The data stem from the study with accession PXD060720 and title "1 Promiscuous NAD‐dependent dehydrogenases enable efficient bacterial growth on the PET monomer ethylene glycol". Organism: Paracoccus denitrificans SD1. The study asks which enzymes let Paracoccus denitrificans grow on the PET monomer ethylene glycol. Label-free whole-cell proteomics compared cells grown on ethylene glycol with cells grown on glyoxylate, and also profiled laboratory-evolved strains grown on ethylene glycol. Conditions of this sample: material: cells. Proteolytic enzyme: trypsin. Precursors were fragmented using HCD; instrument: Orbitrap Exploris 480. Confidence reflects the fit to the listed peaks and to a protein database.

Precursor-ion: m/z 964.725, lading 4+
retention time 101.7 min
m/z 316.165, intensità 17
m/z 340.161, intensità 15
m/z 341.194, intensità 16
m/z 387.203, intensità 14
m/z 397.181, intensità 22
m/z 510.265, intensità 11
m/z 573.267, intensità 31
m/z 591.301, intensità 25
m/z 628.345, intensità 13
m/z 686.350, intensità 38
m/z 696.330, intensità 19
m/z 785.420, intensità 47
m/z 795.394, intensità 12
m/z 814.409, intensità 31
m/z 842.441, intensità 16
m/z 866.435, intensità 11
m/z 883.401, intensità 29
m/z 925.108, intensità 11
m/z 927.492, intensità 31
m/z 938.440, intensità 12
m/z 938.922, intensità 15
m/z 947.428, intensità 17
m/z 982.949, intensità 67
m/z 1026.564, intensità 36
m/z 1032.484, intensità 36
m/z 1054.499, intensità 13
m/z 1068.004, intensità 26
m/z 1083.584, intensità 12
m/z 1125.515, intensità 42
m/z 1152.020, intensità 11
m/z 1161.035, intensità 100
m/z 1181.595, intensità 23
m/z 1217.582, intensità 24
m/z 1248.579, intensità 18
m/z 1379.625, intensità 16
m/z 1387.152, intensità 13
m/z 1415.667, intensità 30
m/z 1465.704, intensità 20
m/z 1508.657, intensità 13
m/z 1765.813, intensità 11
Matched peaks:
  316.165 internal PFA
  340.161 internal PNQ
  341.194 y(3)+
  387.203 internal PFAA
  397.181 internal GPNQ
  573.267 internal PFAAGE
  628.345 b(6)+
  814.409 b(8)+
  883.401 y(16)++
  925.108 y(26)+++
  927.492 b(9)+
  938.922 y(17)-NH3++
  947.428 y(17)++
  982.949 y(18)++
  1026.564 b(10)+
  1032.484 y(19)++
  1054.499 y(9)+
  1068.004 y(20)++
  1083.584 b(11)+
  1125.515 y(21)++
  1152.020 y(22)-H2O++
  1161.035 y(22)++
  1217.582 y(23)++
  1248.579 y(11)+
  1379.625 y(12)+
  1387.152 y(26)++
  1415.667 y(27)++
  1508.657 y(13)+
  1765.813 y(16)+
Plausible peptides:
1) IQPFAAGEIVGPNQIADAVAQGTVEMGHTASQYYHGK - 99%
Intensity explained: 76%
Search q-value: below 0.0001
Protein match: TRAP dicarboxylate transporter-DctP subunit (Pden_0193, A1AYG5)
Protein positions: 67-103
Protein's organism: Paracoccus denitrificans
Neutral mass: 3854.871 Da
Residues whose order the peaks leave open: I1-A6, G7-E8, P12-Q14, G22-V24, G27-H28, T29-Y34, H35-K37